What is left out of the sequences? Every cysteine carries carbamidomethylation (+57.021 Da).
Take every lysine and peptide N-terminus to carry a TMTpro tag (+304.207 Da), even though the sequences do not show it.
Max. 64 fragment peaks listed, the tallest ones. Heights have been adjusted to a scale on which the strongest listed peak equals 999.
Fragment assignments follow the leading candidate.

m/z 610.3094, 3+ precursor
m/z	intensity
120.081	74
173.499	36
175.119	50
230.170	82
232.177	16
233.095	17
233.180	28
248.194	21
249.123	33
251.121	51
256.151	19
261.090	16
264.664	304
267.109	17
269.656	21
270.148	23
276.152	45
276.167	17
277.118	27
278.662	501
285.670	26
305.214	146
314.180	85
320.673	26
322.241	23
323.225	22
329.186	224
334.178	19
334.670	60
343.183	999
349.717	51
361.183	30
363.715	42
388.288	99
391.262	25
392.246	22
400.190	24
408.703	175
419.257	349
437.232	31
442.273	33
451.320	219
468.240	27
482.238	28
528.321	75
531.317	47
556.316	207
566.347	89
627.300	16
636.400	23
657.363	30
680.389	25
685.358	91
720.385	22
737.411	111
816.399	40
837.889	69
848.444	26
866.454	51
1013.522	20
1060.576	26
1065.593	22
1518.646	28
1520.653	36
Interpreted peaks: y1 = 451.320, y2 = 566.347, y3 = 680.389, y4 = 737.411, y5 = 866.454, y6 = 1013.522, b1 = 419.257, b2 = 556.316, b2 2+ = 278.662, b3 = 685.358, b3 2+ = 343.183, b4 = 816.399, b4 2+ = 408.703, b5 2+ = 482.238, y4-NH3 = 720.385, y5-H2O = 848.444, b2-H2O 2+ = 269.656, b2-NH3 2+ = 270.148, b3-H2O 2+ = 334.178, b3-NH3 2+ = 334.670, b4-NH3 2+ = 400.190, a1 = 391.262, a2 = 528.321, a3 = 657.363, internal EM-CO = 233.095, internal FE-CO = 249.123, internal EM = 261.090, internal HE = 267.109, internal FE = 277.118, imm. F = 120.081, cleaved tag = 305.214
What it could be: {"NHEMFEGNDK": "very strong, 99%"}
Modifications: only the fixed ones
Formula: C66[13C]14H123N17[15N]4O25S
Calculated mass: 1827.9071 Da
Backbone bonds with an ion: 9 of 9
Observed mass: 1827.906 Da
Order taken from the database: none

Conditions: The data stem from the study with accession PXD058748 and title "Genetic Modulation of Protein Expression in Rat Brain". Sampled organism(s): Rattus norvegicus. Sample details: material: whole brain. The peptides come from proteins digested with trypsin. The peptide ions were fragmented by HCD; the mass spectrometer was Orbitrap Fusion.